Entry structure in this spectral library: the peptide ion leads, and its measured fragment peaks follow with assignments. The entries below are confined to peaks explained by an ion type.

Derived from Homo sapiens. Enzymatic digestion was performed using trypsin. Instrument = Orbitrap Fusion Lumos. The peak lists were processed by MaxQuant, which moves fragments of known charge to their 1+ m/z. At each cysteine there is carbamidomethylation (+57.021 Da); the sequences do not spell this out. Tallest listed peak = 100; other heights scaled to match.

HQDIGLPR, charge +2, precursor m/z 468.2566
110.071	24	H immonium
175.119	1	y1
249.098	9	b2-NH3
255.145	5	y2-NH3
266.124	15	b2
272.171	6	y2
385.255	3	y3
390.720	5	y7-H2O²⁺
459.253	1	prec-H2O²⁺
664.339	1	b6
670.388	50	y6
780.434	1	y7-H2O
781.422	5	y7-NH3
798.446	44	y7
935.504	100	prec
Posterior probability: 0.99

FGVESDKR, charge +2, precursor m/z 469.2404
120.081	25	F immonium
175.119	10	y1
177.102	4	a2
205.097	14	b2
229.117	1	internal VE
303.213	32	y2
304.165	4	b3
317.660	5	y5²⁺
433.209	1	b4
505.273	19	y4
616.302	2	y5-H2O
634.315	49	y5
635.264	1	b6
733.383	34	y6
790.405	63	y7
937.476	100	prec
Posterior probability: 0.99

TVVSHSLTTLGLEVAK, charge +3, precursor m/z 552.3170
110.071	4	H immonium
129.102	12	y1-H2O
130.086	3	y1-NH3
143.118	7	internal LG-CO
147.113	4	y1
171.113	4	internal LG
173.128	89	a2
201.123	37	b2
218.150	11	y2
225.099	13	internal SH
300.155	2	internal GLE
317.218	3	y3
324.167	4	internal VSH
338.183	3	internal HSL
446.262	4	y4
454.745	7	b9-H2O²⁺
506.272	8	b5-H2O
524.281	3	b5
559.346	3	y5
611.315	4	b6
616.366	88	y6
625.857	9	y12-H2O²⁺
724.400	2	b7
729.450	36	y7
777.449	2	y15²⁺
807.432	8	b8-H2O
825.448	7	b8
830.497	24	y8
908.483	18	b9-H2O
926.495	2	b9
931.547	21	y9
1044.639	2	y10
1131.661	21	y11
1268.717	33	y12
1355.757	18	y13
1436.815	21	y14-H2O
1454.819	100	y14
Posterior probability: 0.99